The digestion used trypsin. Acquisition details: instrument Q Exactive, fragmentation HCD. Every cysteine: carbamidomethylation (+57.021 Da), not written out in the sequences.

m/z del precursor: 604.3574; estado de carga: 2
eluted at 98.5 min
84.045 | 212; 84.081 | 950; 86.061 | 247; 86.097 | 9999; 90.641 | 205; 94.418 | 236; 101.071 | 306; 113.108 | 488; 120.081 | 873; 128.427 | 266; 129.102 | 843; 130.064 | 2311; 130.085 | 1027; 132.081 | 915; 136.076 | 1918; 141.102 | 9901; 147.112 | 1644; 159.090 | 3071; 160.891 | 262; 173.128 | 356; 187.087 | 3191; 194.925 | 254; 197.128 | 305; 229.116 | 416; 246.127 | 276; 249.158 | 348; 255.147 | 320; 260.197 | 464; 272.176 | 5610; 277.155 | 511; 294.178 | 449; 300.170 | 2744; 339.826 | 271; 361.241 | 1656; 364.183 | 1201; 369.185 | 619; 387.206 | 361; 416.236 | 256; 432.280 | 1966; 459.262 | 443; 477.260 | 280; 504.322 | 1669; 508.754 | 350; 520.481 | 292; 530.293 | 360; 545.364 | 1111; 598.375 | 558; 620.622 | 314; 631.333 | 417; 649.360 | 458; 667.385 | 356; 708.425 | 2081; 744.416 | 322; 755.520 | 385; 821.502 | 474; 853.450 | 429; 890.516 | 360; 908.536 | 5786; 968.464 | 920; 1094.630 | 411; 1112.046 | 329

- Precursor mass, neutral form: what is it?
  Take the m/z, subtract 1.00728, multiply what remains by 2, and you get 1206.700 Da.

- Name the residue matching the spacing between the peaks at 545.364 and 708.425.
  The residue mass of tyrosine (Y) is 163.063, which matches the gap of 163.061.

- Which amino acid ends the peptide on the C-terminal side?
  The residue is lysine (K).

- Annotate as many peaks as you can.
  - 147.112: y1 +K
- 260.197: y2 +L
- 361.241: y3 +T
- 432.280: y4 +A
- 545.364: y5 +L
- 708.425: y6 +Y
- 821.502: y7 +L
- 908.536: y8 +S
- 1094.630: y9 +W
- 300.170: b2 +LW
- 387.206: b3 +S
- 129.102: y1-H2O
- 130.085: y1-NH3
- 369.185: b3-H2O
- 272.176: a2
- 249.158: LY-CO internal
- 277.155: LY internal
- 364.183: SLY internal
- 84.081: immonium K-NH3
- 86.097: immonium L/I
- 136.076: immonium Y
- 159.090: immonium W

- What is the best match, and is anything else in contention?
  LWSLYLATLK, probability 0.99